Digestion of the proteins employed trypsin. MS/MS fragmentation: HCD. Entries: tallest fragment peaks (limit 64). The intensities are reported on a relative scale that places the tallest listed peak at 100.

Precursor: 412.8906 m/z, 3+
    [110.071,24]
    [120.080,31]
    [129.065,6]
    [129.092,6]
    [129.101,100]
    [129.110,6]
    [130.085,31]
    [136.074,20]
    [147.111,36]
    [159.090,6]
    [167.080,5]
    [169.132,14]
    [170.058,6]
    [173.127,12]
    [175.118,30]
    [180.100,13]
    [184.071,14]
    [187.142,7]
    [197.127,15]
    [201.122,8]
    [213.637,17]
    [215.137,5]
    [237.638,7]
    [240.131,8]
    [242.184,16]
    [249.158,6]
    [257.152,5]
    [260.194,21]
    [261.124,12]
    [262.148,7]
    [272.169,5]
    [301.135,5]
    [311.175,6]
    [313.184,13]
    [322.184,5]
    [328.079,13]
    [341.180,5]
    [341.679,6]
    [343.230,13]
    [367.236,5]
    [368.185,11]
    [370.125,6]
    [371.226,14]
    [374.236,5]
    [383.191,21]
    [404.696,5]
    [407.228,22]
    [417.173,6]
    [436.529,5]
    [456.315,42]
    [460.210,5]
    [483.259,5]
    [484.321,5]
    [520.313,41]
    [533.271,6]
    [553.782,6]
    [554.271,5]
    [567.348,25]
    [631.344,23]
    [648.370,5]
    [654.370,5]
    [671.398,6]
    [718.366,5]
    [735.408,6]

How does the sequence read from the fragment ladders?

Converting the precursor at m/z 412.8906 (3+) to neutral mass gives 1235.650 Da.

Start at 19.018 (water plus a proton) and follow the y series from the C-terminus:
y1 147.111: +128.093 = K
y2 260.194: +113.083 = L/I
y3 407.228: +147.034 = M(+15.99)
y4 520.313: +113.085 = L/I
y5 648.370: +128.057 = Q
y6 735.408: +87.038 = S
The gap from the last y ion to the whole peptide (MH+) is 501.25, which corresponds to a gap of unknown composition

b ladder from the N-terminus, baseline proton = 1.007:
b2 242.184: +241.177 = maybe K + L/I; order not shown
b3 371.226: +129.042 = E

b 371.226 plus y 735.408 differs from the neutral mass plus two protons by 131.03 = M

Partial sequence: <gap 241.177>EMSQLM[Oxidation]LK. Mass does not tell L from I, so L stands for either.

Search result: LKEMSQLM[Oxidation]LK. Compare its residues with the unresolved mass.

The gap of 241.177 is LK, calculated 241.179.
Its calculated mass is 1235.662 Da, and the precursor gives 1235.650.

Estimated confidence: 99%
Assignments: 147.11 [y(1)] | 260.19 [y(2)] | 407.23 [y(3)] | 520.31 [y(4)] | 648.37 [y(5)] | 735.41 [y(6)] | 242.18 [b(2)] | 371.23 [b(3)] | 129.10 [y(1)-H2O] | 130.09 [y(1)-NH3] | 456.32 [y(4)-CH4SO] | 631.34 [y(5)-NH3] | 671.40 [y(6)-CH4SO] | 553.78 [y(9)-NH3^2] | 343.23 [a(3)]